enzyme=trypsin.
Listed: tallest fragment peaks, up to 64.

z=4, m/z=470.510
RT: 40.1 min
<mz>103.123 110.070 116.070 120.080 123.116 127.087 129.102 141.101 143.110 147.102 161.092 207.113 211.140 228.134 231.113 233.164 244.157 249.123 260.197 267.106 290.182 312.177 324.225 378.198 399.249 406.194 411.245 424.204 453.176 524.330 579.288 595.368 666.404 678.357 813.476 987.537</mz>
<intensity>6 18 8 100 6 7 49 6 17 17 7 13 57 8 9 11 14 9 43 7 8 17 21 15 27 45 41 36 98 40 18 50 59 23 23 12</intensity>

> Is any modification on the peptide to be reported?
No modification to report.

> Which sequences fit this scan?
NVEHVVITSSFAAIVHR
Match probability: 99%

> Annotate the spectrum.
110.07 [imm(H)], 120.08 [imm(F)], 312.18 [y2], 411.25 [y3], 524.33 [y4], 579.29 [b5], 595.37 [y5], 666.40 [y6], 678.36 [b6], 813.48 [y7], 987.54 [y9]

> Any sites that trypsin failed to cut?
Zero.

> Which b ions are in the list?
b5 and b6.

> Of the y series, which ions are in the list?
y2, y3, y4, y5, y6, y7 and y9.